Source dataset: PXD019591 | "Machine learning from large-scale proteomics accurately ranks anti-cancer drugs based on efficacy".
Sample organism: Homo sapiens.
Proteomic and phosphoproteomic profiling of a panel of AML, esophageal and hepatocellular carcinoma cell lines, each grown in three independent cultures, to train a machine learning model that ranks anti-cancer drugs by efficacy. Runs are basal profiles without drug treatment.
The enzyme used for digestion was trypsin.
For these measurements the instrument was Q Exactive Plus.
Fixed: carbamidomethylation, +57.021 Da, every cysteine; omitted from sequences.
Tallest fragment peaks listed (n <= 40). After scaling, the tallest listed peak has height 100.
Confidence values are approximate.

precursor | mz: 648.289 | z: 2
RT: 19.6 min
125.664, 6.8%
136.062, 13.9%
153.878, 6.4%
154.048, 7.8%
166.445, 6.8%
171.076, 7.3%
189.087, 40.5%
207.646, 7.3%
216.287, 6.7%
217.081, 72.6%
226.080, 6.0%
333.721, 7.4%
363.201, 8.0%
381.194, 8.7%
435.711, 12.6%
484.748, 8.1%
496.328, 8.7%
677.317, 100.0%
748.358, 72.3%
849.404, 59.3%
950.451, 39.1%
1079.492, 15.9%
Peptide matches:
  SEETTAGEQSTR, probability 99%
Modifications: none; Calculated monoisotopic mass: 1294.5637 Da; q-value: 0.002; From protein: Guanine nucleotide-binding protein-like 3 (GNL3, Q9BVP2); Position in protein: 517-528; Observed mass: 1294.563 Da; Peptide ends: one end was not made by the enzyme
Fragment matches: a2+ 189.087 | b2+ 217.081 | y3+ 363.201 | y6+ 677.317 | y7+ 748.358 | y8+ 849.404 | y9+ 950.451 | y10+ 1079.492